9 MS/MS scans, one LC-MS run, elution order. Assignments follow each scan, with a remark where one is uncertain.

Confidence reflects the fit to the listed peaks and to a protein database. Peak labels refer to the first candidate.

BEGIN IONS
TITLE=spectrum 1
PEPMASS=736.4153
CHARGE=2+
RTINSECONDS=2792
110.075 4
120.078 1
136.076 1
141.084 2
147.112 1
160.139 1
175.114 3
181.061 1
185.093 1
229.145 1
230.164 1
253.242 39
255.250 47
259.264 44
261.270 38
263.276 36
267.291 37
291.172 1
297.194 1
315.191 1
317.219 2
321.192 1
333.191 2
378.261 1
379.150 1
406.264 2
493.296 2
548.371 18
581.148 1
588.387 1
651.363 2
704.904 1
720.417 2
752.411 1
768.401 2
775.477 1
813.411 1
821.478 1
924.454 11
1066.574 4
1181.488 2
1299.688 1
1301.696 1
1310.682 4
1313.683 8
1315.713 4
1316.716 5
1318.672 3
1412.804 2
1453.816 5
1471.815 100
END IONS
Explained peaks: a1 378.26 | b1 406.26 | b2 493.30 | y2 548.37 | b4 651.36 | y4 720.42 | b5 752.41 | y5 821.48 | b7 924.45 | y8 1066.57
Candidate: [TMTpro]-TSGTTGDPK[TMTpro]
Assignment confidence: 0.60
Other contenders: another sequence or form (confidence 0.40)

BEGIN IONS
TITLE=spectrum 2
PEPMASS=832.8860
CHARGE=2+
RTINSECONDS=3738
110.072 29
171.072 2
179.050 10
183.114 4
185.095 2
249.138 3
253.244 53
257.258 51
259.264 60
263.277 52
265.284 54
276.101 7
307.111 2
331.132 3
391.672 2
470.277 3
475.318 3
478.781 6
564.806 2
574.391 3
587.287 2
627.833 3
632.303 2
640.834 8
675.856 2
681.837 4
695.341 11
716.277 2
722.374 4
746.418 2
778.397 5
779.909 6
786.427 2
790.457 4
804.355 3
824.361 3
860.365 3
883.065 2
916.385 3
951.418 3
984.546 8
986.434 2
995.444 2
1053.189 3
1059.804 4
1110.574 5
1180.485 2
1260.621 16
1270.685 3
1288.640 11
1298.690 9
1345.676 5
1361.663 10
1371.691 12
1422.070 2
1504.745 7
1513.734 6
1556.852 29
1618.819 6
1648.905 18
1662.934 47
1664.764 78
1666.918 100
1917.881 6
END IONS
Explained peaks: Imm-H 110.07 | y1 179.05 | y2 276.10 | b2 475.32 | b9²⁺ 564.81 | b3 574.39 | b11²⁺ 695.34 | b5 790.46 | prec-NH3²⁺ 824.36 | b7 984.55 | b9-H2O 1110.57 | b10 1288.64 | b11-H2O 1371.69 | prec 1664.76
Candidate: [TMTpro]-GIVTDGHSGC[Carbamidomethyl]TPC[Carbamidomethyl]
Assignment confidence: 0.60
Other contenders: another sequence or form (confidence 0.40)

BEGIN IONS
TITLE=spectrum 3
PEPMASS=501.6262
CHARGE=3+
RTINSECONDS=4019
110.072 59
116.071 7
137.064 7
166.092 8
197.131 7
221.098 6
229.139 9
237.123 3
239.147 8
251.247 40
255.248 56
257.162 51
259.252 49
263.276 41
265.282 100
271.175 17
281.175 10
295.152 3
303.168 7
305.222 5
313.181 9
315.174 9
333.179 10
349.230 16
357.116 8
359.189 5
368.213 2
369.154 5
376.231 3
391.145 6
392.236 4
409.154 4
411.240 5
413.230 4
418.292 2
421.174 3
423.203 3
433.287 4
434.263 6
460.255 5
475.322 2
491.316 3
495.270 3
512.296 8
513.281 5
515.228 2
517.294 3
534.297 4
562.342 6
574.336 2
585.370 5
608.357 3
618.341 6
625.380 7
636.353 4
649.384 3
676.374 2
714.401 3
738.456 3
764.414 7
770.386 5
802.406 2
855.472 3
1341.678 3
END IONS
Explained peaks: Imm-H 110.07 | y2-NH3 295.15 | y3 413.23 | b1 434.26 | y4-NH3 495.27 | y4 512.30 | b2-H2O 517.29 | a3 608.36 | b3-H2O 618.34 | y5 625.38 | b3 636.35 | y6 738.46 | b4 764.41
Candidate: [TMTpro]-ETTQLLVTHR with an M+1 precursor
Assignment confidence: 0.85
Other contenders: another sequence or form (confidence 0.15)
Modifications: a TMTpro tag on the N-terminus; Share of listed intensity explained: 17%; Order not shown by the fragments: T8-R10

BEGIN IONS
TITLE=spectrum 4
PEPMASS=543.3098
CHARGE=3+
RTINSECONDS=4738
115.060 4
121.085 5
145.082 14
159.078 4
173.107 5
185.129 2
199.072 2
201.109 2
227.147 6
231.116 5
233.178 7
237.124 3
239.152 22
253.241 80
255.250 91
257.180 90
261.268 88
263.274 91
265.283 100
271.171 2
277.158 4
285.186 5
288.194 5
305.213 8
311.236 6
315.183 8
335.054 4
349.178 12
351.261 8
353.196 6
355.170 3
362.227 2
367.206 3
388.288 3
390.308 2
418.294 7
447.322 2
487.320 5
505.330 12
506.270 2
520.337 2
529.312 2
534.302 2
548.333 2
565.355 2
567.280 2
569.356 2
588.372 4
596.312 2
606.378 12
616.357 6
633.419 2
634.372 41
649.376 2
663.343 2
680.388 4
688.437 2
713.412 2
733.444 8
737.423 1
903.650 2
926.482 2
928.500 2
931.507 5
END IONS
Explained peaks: tag ion 305.21 | a1 390.31 | b1 418.29 | b2-H2O 487.32 | b2 505.33 | y2-NH3 548.33 | y2 565.36 | a3 606.38 | b3-H2O 616.36 | b3 634.37 | y3 680.39 | b4 733.44 | y4 737.42
Candidate: [TMTpro]-LSEVASGDNK[TMTpro]
Assignment confidence: 0.90
Modifications: a TMTpro tag on the N-terminus and a TMTpro tag on K10; Share of listed intensity explained: 13%; Order not shown by the fragments: A5-S6, N9-K10

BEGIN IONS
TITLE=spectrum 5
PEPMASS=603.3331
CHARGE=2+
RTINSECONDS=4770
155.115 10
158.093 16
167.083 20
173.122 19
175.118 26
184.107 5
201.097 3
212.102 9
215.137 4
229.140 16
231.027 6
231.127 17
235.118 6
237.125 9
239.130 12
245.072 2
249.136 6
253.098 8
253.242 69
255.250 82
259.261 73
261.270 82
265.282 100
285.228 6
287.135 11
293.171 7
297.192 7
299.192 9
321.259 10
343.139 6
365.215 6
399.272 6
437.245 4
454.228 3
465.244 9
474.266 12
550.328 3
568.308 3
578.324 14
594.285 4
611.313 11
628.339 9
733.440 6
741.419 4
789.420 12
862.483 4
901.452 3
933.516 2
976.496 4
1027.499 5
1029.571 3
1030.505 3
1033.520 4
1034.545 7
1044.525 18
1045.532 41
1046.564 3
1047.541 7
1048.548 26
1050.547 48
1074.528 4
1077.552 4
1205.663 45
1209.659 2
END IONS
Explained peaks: y1-NH3 158.09 | y1 175.12 | y2-NH3 287.14 | a1 437.25 | b1 465.24 | a2 550.33 | b2 578.32 | y5-NH3 611.31 | y5 628.34 | y6 741.42 | b4 789.42 | prec 1205.66
Candidate: [TMTpro]-C[Carbamidomethyl]LPNLER
Assignment confidence: 0.60
Other contenders: another sequence or form (confidence 0.40)

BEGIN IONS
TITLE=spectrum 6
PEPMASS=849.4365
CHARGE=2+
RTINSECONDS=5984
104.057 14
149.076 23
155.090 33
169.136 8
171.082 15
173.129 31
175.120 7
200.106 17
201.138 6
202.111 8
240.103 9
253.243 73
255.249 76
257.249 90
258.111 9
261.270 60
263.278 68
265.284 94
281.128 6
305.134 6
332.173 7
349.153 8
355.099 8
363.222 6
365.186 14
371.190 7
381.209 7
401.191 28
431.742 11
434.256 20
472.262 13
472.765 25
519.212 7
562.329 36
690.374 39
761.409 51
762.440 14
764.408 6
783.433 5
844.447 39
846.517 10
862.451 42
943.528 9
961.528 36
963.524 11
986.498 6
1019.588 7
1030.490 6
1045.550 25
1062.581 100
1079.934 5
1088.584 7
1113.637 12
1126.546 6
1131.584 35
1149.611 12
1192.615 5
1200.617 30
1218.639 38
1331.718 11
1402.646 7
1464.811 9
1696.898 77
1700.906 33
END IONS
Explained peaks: y3 349.15 | b1 434.26 | b3 690.37 | b4 761.41 | b5-H2O 844.45 | b5 862.45 | b6 961.53 | b7-NH3 1045.55 | b7 1062.58 | b8-H2O 1131.58 | b8 1149.61 | b9-H2O 1218.64 | b10-H2O 1331.72
Candidate: [TMTpro]-EQQATVTSSIMQA
Assignment confidence: 0.99
Modifications: a TMTpro tag on the N-terminus; Share of listed intensity explained: 30%; Order not shown by the fragments: S9-I10, M11-A13

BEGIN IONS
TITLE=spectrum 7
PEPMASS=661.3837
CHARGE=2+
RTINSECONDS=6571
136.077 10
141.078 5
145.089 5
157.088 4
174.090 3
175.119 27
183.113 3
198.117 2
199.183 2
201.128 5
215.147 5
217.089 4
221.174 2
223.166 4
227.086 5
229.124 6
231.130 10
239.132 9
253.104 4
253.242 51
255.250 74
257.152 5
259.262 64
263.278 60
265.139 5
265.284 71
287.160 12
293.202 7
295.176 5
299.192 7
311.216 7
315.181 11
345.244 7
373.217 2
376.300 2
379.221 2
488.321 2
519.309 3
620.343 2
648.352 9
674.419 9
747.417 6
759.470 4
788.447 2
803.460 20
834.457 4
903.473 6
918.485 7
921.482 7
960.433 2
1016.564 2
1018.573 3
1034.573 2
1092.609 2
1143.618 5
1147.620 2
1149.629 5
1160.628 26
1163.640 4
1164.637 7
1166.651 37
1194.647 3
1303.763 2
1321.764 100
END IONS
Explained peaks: y1 175.12 | y4 488.32 | b2 519.31 | b3 648.35 | y6 674.42 | b4 747.42 | y7 803.46 | b5 834.46 | b6-H2O 903.47 | y8 918.49 | b6 921.48 | b7-H2O 1016.56 | b7 1034.57 | prec 1321.76
Candidate: [TMTpro]-VDEVSSLIR
Assignment confidence: 0.90
Modifications: a TMTpro tag on the N-terminus; Share of listed intensity explained: 26%; Order not shown by the fragments: none

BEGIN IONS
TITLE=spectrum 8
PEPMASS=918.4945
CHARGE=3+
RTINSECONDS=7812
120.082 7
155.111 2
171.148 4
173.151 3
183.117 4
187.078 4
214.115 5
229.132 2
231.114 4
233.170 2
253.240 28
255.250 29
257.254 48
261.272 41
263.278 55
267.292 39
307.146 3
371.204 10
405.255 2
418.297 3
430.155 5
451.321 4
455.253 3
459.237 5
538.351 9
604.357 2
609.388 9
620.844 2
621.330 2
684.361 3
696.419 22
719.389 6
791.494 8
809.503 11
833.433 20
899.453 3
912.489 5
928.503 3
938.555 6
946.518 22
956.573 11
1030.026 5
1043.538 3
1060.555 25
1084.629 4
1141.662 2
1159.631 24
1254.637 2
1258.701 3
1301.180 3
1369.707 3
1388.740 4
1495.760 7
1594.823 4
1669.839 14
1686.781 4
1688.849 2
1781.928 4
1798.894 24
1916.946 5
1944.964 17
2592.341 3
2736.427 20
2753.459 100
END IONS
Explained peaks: Imm-F 120.08 | y5²⁺ 405.26 | b1 418.30 | y1 451.32 | y2 538.35 | b3 604.36 | y3 609.39 | y10-NH3²⁺ 684.36 | y4 696.42 | b4 719.39 | y5-H2O 791.49 | y5 809.50 | b5 833.43 | prec-H2O³⁺ 912.49 | b6-H2O 928.50 | y6-H2O 938.56 | b6 946.52 | y6 956.57 | b7-NH3 1043.54 | b7 1060.56 | y7 1084.63 | b8 1159.63 | b9 1258.70 | b10 1369.71 | y11 1495.76 | y12 1594.82 | b13 1669.84 | b15 1944.96 | prec 2753.46
Candidate: [TMTpro]-LGEDNINVVE[Dehydrated]GNEQFISASK[TMTpro]
Assignment confidence: 0.65
Other contenders: [TMTpro]-LGEDNINVVEGNE[Dehydrated]QFISASK[TMTpro] (confidence 0.25)
The peaks do not settle the modification site.
Protein's organism: Bos taurus

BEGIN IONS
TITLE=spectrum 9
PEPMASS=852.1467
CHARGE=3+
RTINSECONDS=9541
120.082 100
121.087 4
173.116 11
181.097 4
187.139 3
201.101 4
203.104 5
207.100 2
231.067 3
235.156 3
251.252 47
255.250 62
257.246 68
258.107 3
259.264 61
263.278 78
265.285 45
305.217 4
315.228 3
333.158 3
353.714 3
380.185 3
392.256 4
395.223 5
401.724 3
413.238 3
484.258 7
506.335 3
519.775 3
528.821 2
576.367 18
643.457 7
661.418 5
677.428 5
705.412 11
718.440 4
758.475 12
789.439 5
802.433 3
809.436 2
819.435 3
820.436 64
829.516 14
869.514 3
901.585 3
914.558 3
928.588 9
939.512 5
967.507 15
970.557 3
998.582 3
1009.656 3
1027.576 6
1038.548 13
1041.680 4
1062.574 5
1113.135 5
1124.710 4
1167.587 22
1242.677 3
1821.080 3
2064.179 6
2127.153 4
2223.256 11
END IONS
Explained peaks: Imm-F 120.08 | Imm-F iso1 121.09 | tag ion 305.22 | b3 576.37 | IK[TMTpro]D internal 661.42 | b4 705.41 | K[TMTpro]DAV internal 718.44 | PIK[TMTpro]D internal 758.48 | b5-H2O 802.43 | b5 820.44 | PIK[TMTpro]DA internal 829.52 | a6 939.51 | b6 967.51 | b7 1038.55 | b14²⁺ 1062.57 | b8 1167.59 | b15 2223.26
Candidate: [TMTpro]-SLAEDFAEQPIK[TMTpro]DAVITV
Assignment confidence: 0.90
Modifications: a TMTpro tag on the N-terminus and a TMTpro tag on K12; Share of listed intensity explained: 37%; Order not shown by the fragments: S1-A3, Q9-A14, I16-V18

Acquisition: Taxon: Cricetulus griseus. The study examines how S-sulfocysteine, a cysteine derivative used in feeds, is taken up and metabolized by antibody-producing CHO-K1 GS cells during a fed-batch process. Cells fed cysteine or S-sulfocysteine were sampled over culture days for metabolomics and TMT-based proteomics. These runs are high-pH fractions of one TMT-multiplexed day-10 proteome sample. Sample conditions: run type: fraction series; strain: CHO-K1 GS; material: cells; extract: tryptic peptides, high pH reversed-phase fraction; fraction: fraction 2. Enzyme used for proteolysis: trypsin. MS used: timsTOF Pro.